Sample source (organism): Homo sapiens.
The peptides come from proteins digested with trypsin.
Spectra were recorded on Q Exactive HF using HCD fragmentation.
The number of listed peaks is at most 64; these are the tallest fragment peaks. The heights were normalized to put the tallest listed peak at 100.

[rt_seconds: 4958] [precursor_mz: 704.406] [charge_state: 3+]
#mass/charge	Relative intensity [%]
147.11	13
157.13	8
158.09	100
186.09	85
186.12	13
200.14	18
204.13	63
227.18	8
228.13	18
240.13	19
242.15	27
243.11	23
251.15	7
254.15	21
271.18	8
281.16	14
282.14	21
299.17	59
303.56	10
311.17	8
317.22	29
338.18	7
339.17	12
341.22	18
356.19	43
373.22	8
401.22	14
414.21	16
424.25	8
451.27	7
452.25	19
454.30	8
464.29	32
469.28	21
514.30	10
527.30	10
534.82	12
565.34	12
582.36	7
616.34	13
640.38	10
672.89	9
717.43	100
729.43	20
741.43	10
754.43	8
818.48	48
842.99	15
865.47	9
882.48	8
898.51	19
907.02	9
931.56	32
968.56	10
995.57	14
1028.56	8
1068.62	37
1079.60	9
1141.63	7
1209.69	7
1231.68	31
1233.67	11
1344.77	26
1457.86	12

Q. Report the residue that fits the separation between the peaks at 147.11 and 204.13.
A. Gap of 57.02 observed, consistent with residue mass 57.02 for glycine (G).

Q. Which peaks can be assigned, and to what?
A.
147.11 → y1 +K
204.13 → y2 +G
317.22 → y3 +I
464.29 → y4 +F
717.43 → y7 +PGV
818.48 → y8 +T
931.56 → y9 +L
1068.62 → y10 +H
534.82 → y10²⁺
1231.68 → y11 +Y
616.34 → y11²⁺
1344.77 → y12 +L
672.89 → y12²⁺
1457.86 → y13 +I
729.43 → y13²⁺
842.99 → y15²⁺ +NI
907.02 → y16²⁺ +Q
186.09 → b2 +NA
299.17 → b3 +L
186.12 → y2-H2O
898.51 → y16-NH3²⁺
281.16 → b3-H2O
282.14 → b3-NH3
158.09 → a2
271.18 → a3
200.14 → int(NI-CO)
227.18 → int(II)
228.13 → int(NI)
242.15 → int(LQ)
243.11 → int(QN)
251.15 → int(HL)
254.15 → int(PGV)
341.22 → int(NII)
356.19 → int(LQN)
401.22 → int(PGVF)
414.21 → int(LYH)
454.30 → int(NIIL)
469.28 → int(LQNI)
514.30 → int(PGVFI)
527.30 → int(ILYH)

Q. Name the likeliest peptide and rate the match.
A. NALQNIILYHLTPGVFIGK (99%)

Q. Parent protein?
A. Periostin (POSTN, Q15063), residues 557 to 575.

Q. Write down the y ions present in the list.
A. y1, y2, y3, y4, y7, y8, y9, y10, y11, y12, y13, y15 and y16.